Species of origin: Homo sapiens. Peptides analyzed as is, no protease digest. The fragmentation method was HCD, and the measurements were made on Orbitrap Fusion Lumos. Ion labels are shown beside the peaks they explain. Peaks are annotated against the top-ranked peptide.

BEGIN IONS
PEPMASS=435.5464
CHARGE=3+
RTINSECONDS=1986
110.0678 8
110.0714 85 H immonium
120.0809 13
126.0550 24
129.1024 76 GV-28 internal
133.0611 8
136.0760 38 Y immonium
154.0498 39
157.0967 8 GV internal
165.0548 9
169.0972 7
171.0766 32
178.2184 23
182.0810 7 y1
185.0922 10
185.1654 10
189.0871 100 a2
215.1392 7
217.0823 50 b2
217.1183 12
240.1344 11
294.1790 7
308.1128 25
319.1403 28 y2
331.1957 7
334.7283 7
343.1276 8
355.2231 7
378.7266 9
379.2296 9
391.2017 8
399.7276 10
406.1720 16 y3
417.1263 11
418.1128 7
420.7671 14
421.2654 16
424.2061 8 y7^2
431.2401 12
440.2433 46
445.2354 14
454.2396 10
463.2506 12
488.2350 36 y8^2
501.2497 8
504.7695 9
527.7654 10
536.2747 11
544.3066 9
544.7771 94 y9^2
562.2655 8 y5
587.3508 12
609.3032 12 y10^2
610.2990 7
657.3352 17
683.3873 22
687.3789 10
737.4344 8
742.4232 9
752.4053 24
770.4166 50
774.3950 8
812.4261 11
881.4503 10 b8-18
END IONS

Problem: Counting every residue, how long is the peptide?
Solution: Length: 11 residues.

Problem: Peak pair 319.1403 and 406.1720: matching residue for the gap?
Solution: Spacing 87.0317 -> serine (S), residue mass 87.0320.

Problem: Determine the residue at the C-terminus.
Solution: Tyrosine [Y].

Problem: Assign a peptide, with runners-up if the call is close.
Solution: SELQREGVSHY
Posterior probability: 99%
Competing matches: none close

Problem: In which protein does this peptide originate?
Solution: GPI-anchor transamidase component PIGT (PIGT, Q969N2), residues 56 to 66.

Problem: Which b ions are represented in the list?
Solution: b2.

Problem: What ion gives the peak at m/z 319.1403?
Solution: That peak, m/z 319.1403, is y2: the last 2 residues (HY), charge 1+.